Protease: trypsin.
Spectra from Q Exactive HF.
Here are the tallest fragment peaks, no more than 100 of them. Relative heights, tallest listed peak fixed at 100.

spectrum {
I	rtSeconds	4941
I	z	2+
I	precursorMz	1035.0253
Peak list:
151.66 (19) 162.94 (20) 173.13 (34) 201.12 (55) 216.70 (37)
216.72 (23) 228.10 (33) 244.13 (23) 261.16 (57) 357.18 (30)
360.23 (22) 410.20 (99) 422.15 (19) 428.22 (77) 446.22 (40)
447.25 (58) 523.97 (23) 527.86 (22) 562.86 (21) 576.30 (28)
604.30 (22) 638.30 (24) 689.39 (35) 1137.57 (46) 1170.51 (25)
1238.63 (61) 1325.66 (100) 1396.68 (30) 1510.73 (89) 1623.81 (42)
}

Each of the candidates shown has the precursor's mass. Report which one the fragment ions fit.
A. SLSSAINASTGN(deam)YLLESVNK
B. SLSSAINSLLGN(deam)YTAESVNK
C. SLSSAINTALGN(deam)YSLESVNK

Result: A, SLSSAINASTGN(deam)YLLESVNK. The matched b and y ions number 13 for A, 9 for B and 10 for C.

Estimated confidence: 0.90
Assignments: 261.16 is y2, 360.23 is y3, 447.25 is y4, 576.30 is y5, 689.39 is y6, 1137.57 is y10, 1238.63 is y11, 1325.66 is y12, 1396.68 is y13, 1510.73 is y14, 1623.81 is y15, 201.12 is b2, 446.22 is b5, 244.13 is y2-NH3, 357.18 is b4-H2O, 428.22 is b5-H2O, 173.13 is a2